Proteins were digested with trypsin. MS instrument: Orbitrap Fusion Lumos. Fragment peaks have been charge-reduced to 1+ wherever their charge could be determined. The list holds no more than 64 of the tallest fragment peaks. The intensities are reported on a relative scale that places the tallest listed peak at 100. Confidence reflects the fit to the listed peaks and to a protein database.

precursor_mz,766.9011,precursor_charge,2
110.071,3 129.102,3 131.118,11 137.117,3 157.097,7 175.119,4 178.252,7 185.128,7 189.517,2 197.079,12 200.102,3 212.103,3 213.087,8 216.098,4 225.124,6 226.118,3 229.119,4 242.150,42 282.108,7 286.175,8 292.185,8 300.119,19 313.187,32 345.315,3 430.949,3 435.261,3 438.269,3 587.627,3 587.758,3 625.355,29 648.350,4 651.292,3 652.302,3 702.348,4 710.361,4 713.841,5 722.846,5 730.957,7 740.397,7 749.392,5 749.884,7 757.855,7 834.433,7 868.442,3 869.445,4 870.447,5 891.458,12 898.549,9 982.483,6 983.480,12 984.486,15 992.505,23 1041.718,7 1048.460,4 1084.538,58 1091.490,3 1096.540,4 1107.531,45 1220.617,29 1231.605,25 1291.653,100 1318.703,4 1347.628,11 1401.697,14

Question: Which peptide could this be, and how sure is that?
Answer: LQALDTGWNELHK(+8)
Match confidence: 99%

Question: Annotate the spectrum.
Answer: y2+ = 292.19, y5+ = 648.35, y6+ = 834.43, y7+ = 891.46, y8+ = 992.51, y9+ = 1107.53, y10+ = 1220.62, y11+ = 1291.65, y12++ = 710.36, b2+ = 242.15, b3+ = 313.19, y1-H2O+ = 137.12, y12-H2O+ = 1401.70, b2-NH3+ = 225.12, int(AL) = 185.13, int(QA) = 200.10, int(LD) = 229.12, imm H = 110.07

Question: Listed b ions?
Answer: b2 and b3.

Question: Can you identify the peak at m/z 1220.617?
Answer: The m/z 1220.617 peak is y10+, meaning the last 10 residues (LDTGWNELHK), charge 1+.

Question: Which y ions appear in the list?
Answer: y2, y5, y6, y7, y8, y9, y10, y11 and y12.